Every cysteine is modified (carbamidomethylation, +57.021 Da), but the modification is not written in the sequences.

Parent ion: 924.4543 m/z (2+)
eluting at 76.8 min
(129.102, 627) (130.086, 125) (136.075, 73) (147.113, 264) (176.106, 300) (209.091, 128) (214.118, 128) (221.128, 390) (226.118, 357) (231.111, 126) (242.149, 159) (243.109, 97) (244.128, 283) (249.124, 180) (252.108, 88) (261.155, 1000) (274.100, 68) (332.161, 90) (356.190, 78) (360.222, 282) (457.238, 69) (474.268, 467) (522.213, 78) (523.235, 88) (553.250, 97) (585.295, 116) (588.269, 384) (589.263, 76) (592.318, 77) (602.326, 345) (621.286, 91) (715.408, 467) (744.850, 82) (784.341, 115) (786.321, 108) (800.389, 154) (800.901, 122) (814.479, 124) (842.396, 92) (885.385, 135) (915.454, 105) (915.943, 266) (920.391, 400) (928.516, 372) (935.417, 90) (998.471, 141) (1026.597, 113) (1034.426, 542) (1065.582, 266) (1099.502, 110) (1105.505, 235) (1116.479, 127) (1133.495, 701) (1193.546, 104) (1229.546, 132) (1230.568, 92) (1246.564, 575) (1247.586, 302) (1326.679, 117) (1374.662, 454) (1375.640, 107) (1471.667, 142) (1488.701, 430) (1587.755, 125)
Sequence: FTTGDFNHNVLQNVNK
Confidence: almost certain
Other possibilities: nothing close
Elemental formula: C81H122N24O26 | Bond coverage: 11 of 15 | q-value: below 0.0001 | Protein match: ATPeV1D (MEDL_53094, A0A8S3UEZ0) | Location: 74-89 | Protein's organism: Mytilus edulis | Order taken from the database: F1-T2, T3-D5, F6-N7
Marked peaks: 147.113 is y1; 261.155 is y2; 360.222 is y3; 474.268 is y4; 602.326 is y5; 715.408 is y6; 814.479 is y7; 928.516 is y8; 1065.582 is y9; 1326.679 is y11; 800.389 is y14++; 249.124 is b2; 522.213 is b5; 920.391 is b8; 1034.426 is b9; 1133.495 is b10; 1246.564 is b11; 1374.662 is b12; 1488.701 is b13; 744.850 is b13++; 1587.755 is b14; 129.102 is y1-H2O; 130.086 is y1-NH3; 244.128 is y2-NH3; 457.238 is y4-NH3; 585.295 is y5-NH3; 231.111 is b2-H2O; 332.161 is b3-H2O; 1116.479 is b10-NH3; 1229.546 is b11-NH3; 1471.667 is b13-NH3; 842.396 is b15-H2O++; 221.128 is a2; 1105.505 is a10; 915.454 is precursor-H2O++; 915.943 is precursor-NH3++; 214.118 is int(NV); 242.149 is int(LQ); 243.109 is int(QN); 252.108 is int(NH); 356.190 is int(LQN)

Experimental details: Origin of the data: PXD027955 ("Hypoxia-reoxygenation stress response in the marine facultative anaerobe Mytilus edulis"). This sample is of Mytilus edulis origin. Sample conditions: material: digestive gland mitochondria; extract: phosphoprotein enrichment; treatment: hypoxia-reoxygenation (10 min anoxia, 15 min reoxygenation). Proteolysis was carried out with trypsin. Mass spectrometer used: Q Exactive.